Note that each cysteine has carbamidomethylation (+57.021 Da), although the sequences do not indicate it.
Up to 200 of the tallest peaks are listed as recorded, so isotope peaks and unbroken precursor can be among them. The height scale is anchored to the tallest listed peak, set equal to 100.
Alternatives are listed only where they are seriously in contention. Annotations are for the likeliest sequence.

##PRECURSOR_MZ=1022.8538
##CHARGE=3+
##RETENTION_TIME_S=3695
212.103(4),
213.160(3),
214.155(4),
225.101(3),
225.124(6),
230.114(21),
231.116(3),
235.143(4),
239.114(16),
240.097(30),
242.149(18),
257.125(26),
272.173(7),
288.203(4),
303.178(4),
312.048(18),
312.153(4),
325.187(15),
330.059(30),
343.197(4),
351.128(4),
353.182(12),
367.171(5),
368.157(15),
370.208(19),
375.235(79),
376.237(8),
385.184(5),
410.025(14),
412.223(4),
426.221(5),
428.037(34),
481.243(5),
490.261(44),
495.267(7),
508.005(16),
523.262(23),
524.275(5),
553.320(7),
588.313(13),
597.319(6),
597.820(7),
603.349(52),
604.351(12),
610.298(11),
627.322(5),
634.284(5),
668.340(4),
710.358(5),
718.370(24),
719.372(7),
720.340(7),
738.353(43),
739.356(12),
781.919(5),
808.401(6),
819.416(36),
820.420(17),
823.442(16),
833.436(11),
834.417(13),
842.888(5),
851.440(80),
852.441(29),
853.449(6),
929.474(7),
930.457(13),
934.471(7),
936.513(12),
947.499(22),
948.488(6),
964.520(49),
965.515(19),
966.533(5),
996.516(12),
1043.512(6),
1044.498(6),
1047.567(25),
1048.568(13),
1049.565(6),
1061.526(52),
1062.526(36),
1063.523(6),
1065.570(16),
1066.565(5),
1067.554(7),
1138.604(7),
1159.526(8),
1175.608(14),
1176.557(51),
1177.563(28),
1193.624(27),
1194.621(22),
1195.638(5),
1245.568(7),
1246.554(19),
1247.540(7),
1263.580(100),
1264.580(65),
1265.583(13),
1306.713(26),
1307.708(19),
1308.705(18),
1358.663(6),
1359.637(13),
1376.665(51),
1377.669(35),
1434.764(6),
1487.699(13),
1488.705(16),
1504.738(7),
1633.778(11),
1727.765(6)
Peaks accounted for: 288.203 is y2, 375.235 is y3, 490.261 is y4, 603.349 is y5, 718.370 is y6, 819.416 is y7, 1061.526 is y9, 1176.557 is y10, 1263.580 is y11, 1376.665 is y12, 1504.738 is y13, 523.262 is b5, 610.298 is b6, 738.353 is b7, 851.440 is b8, 426.221 is b8^2, 964.520 is b9, 1065.570 is b10, 1193.624 is b11, 597.319 is b11^2, 1306.713 is b12, 1434.764 is b13, 781.919 is b14^2, 929.474 is y8-18, 930.457 is y8-17, 1043.512 is y9-18, 1044.498 is y9-17, 1159.526 is y10-17, 1245.568 is y11-18, 1246.554 is y11-17, 1358.663 is y12-18, 1359.637 is y12-17, 1487.699 is y13-17, 720.340 is b7-18, 833.436 is b8-18, 834.417 is b8-17, 947.499 is b9-17, 1047.567 is b10-18, 524.275 is b10-18^2, 1175.608 is b11-18, 588.313 is b11-18^2, 495.267 is a5, 710.358 is a7, 823.442 is a8, 212.103 is internal TQ-18, 214.155 is internal QL-28, 230.114 is internal TQ, 242.149 is internal QL, 257.125 is internal QQ, 325.187 is internal LTQ-18, 343.197 is internal LTQ, 370.208 is internal QLQ, 385.184 is internal QQQ, 231.116 is internal TQ+i, 376.237 is y3+i, 597.820 is b11^2+i, 604.351 is y5+i, 719.372 is y6+i, 739.356 is b7+i, 820.420 is y7+i, 852.441 is b8+i, 853.449 is b8+2i, 965.515 is b9+i, 1048.568 is b10-18+i, 1049.565 is b10-18+2i, 1062.526 is y9+i, 1063.523 is y9+2i, 1066.565 is b10+i, 1177.563 is y10+i, 1194.621 is b11+i, 1264.580 is y11+i, 1265.583 is y11+2i, 1307.708 is b12+i, 1308.705 is b12+2i, 1377.669 is y12+i, 1488.705 is y13-17+i
Plausible peptides:
1. ISNAHSQLLTQLQQQLSDNQTDIDSLR | 0.99
Modifications: none
Calculated mass: 3065.5378 Da
Precursor error: +0.6 ppm
Bond coverage: 20 of 26
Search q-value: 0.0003

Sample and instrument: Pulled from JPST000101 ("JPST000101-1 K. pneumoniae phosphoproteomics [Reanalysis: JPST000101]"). The sample originates from Klebsiella pneumoniae. Sample conditions: extract: phosphopeptide enrichment. The proteins underwent trypsin digestion. Instrument used: TripleTOF 5600.